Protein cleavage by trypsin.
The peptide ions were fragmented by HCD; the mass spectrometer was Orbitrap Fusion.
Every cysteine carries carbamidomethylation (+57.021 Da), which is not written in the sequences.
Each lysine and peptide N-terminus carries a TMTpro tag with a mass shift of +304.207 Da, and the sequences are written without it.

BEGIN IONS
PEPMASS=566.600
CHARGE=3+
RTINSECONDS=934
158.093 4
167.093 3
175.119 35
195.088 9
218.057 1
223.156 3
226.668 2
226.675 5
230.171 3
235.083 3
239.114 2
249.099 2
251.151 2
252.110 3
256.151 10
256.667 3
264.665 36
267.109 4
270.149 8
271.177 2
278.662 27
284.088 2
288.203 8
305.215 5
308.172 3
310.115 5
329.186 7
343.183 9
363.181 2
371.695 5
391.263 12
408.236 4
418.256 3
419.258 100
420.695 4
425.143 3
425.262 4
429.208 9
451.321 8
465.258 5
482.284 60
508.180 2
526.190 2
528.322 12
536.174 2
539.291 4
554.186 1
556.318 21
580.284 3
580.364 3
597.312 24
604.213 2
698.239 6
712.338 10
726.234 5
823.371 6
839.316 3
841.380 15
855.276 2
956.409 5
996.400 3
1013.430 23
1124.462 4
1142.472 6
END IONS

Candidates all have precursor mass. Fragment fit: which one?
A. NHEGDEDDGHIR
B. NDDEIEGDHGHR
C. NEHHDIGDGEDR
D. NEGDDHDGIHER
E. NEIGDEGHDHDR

Candidate A, NHEGDEDDGHIR. How many b and y ions match? 16 for A, 2 for B, 4 for C, 2 for D and 2 for E.

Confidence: 99%
Labelled peaks: b1 = 419.258, y4 = 482.284, y1 = 175.119, b2²⁺ = 278.662, y5 = 597.312, y9 = 1013.430, b2 = 556.318, y7 = 841.380, a1 = 391.263, a2 = 528.322, y6 = 712.338, b3²⁺ = 343.183, internal GH = 195.088, b5²⁺ = 429.208, y2 = 288.203, b2-NH3²⁺ = 270.149, y7-H2O = 823.371, y10 = 1142.472, cleaved tag = 305.215, y4-NH3 = 465.258, b4²⁺ = 371.695, internal DGH = 310.115, y8 = 956.409, b2-NH3 = 539.291, y3 = 425.262, internal HE = 267.109, y10-H2O = 1124.462, y3-NH3 = 408.236, y1-NH3 = 158.093, b5-NH3²⁺ = 420.695, internal HI-CO = 223.156, internal GH-CO = 167.093, internal DDGH = 425.143, y9-NH3 = 996.400, internal GHI = 308.172, y5-NH3 = 580.284, y2-NH3 = 271.177, b4-NH3²⁺ = 363.181, internal HE-H2O = 249.099, internal HE-CO = 239.114, internal HI = 251.151